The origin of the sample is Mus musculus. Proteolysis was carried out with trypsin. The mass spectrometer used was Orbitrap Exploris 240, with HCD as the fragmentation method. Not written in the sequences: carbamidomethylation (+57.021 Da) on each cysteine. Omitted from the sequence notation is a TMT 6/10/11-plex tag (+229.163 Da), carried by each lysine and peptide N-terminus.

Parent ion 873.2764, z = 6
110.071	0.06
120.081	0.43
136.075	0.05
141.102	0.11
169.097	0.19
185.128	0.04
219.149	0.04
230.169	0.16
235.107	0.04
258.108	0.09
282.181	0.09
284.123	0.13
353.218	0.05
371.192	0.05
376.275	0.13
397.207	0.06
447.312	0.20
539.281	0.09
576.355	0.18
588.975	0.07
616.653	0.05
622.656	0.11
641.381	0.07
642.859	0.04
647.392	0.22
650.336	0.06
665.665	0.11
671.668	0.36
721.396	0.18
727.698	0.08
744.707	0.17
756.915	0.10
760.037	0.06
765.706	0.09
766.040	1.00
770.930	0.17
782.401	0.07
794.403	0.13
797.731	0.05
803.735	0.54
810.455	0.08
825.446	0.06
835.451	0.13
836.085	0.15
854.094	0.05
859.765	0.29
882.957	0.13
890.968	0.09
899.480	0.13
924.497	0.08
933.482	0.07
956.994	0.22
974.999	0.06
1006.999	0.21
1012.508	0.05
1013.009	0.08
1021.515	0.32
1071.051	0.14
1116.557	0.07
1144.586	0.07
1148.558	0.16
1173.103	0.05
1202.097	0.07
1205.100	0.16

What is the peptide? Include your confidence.
KAHCLSEVEHDTM(ox)PADLPAIAADFVEDQEVCKNYAEAK, probability 98%

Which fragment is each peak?
  110.071 imm(H)
  120.081 imm(F)
  136.075 imm(Y)
  141.102 int. PA-CO
  169.097 int. PA
  185.128 int. AI
  230.169 tag ion
  235.107 int. YA
  258.108 int. QE
  282.181 int. LPA
  284.123 int. PAD
  353.218 int. PAIA
  371.192 int. IAAD
  376.275 y1
  397.207 int. PADL
  447.312 y2
  539.281 int. PAIAAD
  576.355 y3
  588.975 b11³⁺
  622.656 b12³⁺
  641.381 y7²⁺
  642.859 b7²⁺
  647.392 y4
  671.668 b13³⁺
  721.396 y8²⁺
  727.698 b15³⁺
  756.915 b9²⁺
  766.040 b16³⁺
  770.930 y9²⁺
  803.735 b17³⁺
  810.455 y5
  825.446 b10²⁺
  835.451 y10²⁺
  836.085 b18³⁺
  859.765 b19³⁺
  882.957 b11²⁺
  890.968 y11-NH3²⁺
  899.480 y11²⁺
  924.497 y6
  933.482 b12²⁺
  956.994 y12²⁺
  1006.999 b13²⁺
  1012.508 y13-H2O²⁺
  1013.009 y13-NH3²⁺
  1021.515 y13²⁺
  1071.051 y14²⁺
  1144.586 y15²⁺
  1148.558 b16²⁺
  1202.097 y16²⁺
  1205.100 b17²⁺

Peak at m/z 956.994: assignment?
The ion at m/z 956.994 is y12²⁺, corresponding to the last 12 residues (DQEVCKNYAEAK), charge 2+.

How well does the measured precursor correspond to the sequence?
Theory gives m/z 873.2770; the error is then -0.7 ppm.